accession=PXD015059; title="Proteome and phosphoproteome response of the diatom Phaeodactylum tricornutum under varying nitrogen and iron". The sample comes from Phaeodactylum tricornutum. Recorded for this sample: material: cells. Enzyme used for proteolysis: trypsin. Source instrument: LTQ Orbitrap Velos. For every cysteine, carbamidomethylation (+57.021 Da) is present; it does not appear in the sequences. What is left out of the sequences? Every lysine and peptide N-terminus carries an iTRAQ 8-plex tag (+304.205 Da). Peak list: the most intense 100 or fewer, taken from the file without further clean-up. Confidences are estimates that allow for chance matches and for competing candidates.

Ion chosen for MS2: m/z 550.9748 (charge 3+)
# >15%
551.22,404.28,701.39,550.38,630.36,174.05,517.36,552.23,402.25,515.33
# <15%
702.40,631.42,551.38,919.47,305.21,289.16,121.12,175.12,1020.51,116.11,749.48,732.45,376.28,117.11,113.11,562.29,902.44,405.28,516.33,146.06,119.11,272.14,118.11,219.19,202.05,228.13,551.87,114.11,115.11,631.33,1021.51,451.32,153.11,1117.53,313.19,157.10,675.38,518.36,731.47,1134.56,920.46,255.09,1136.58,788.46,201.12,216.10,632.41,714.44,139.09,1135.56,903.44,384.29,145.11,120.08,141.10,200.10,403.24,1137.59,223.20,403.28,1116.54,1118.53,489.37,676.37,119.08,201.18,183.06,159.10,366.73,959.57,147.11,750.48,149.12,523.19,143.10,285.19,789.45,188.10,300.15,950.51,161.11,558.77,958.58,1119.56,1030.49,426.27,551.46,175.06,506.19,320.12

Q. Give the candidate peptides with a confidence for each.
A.
1) VINTW(diox)ADIINR, probability 0.90

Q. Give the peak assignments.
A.
175.12  y1
289.16  y2
402.25  y3
515.33  y4
630.36  y5
701.39  y6
919.47  y7
1020.51  y8
1134.56  y9
404.28  b1
517.36  b2
732.45  b4
1136.58  b7
272.14  y2-NH3
902.44  y7-NH3
1116.54  y9-H2O
1117.53  y9-NH3
714.44  b4-H2O
1119.56  b7-NH3
376.28  a1
489.37  a2
188.10  NT-CO internal
216.10  NT internal
228.13  IN internal
300.15  ADI internal
320.12  TW(diox) internal
506.19  TW(diox)AD internal
305.21  tag ion
113.11  reporter ion
114.11  reporter ion
115.11  reporter ion
116.11  reporter ion
117.11  reporter ion
118.11  reporter ion
119.11  reporter ion
121.12  reporter ion
405.28  b1 iso1
516.33  y4 iso1
518.36  b2 iso1
702.40  y6 iso1
903.44  y7-NH3 iso1
920.46  y7 iso1
1021.51  y8 iso1
1135.56  y9 iso1
1137.59  b7 iso1

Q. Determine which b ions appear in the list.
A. b1, b2, b4 and b7.

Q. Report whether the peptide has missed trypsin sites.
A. No missed cleavages.

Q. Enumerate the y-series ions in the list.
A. y1, y2, y3, y4, y5, y6, y7, y8 and y9.